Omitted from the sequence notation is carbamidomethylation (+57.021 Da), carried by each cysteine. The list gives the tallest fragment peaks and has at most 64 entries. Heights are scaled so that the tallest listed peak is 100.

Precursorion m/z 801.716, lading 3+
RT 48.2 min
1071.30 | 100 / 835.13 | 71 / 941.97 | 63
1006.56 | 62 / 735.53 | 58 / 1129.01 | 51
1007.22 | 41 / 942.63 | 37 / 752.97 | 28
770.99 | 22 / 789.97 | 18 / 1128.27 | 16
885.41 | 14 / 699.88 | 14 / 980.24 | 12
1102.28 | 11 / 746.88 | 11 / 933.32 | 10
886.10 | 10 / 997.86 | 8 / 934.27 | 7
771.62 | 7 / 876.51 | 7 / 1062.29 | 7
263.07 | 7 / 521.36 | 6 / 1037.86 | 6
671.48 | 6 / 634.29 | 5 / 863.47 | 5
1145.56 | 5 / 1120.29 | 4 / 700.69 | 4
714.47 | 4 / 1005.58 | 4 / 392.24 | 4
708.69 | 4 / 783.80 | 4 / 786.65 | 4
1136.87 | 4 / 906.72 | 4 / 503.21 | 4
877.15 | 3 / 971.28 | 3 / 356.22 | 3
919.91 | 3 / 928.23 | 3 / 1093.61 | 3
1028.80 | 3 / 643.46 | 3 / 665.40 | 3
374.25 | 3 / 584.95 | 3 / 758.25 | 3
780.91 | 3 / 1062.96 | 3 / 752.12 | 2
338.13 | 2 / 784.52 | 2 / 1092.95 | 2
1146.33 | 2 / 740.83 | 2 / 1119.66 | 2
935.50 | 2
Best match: ISEN(deam)GQRDLDRIAAQTLEEDE - fair, 80% / ISENGQ(deam)RDLDRIAAQTLEEDE - speculative, 10%
The peaks do not settle the modification site.
Measured neutral mass: 2402.126 Da
Annotation for the first candidate: 263.07 is y2, 392.24 is y3, 863.47 is y7, 980.24 is y17²⁺, 1102.28 is y19²⁺, 1145.56 is y20²⁺, 643.46 is b11²⁺, 699.88 is b12²⁺, 735.53 is b13²⁺, 770.99 is b14²⁺, 835.13 is b15²⁺, 885.41 is b16²⁺, 941.97 is b17²⁺, 1006.56 is b18²⁺, 1071.30 is b19²⁺, 1129.01 is b20²⁺, 752.97 is b20³⁺, 933.32 is b17-H2O²⁺ or b17-NH3²⁺, 997.86 is b18-H2O²⁺ or b18-NH3²⁺

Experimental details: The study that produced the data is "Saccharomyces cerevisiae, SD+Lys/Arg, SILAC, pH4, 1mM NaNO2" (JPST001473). The sample is from Saccharomyces cerevisiae. Light (control) and heavy Arg/Lys (nitrite-treated) whole-cell protein mixed equally, non-reducing SDS-PAGE, gel slices reduced, alkylated, trypsin-digested; nano-LC C18 gradient on LTQ-Orbitrap XL, top-3 CID MS/MS. Conditions of this sample: material: whole cells; medium: SD medium pH 4.0 with arginine and lysine; time: 1 h; extract: SDS-PAGE gel slice, trypsin digest; silac mix: light untreated control and heavy 1 mM NaNO2. Digested with trypsin. Fragmentation: CID. Expect fragment mass errors of up to 0.5 m/z.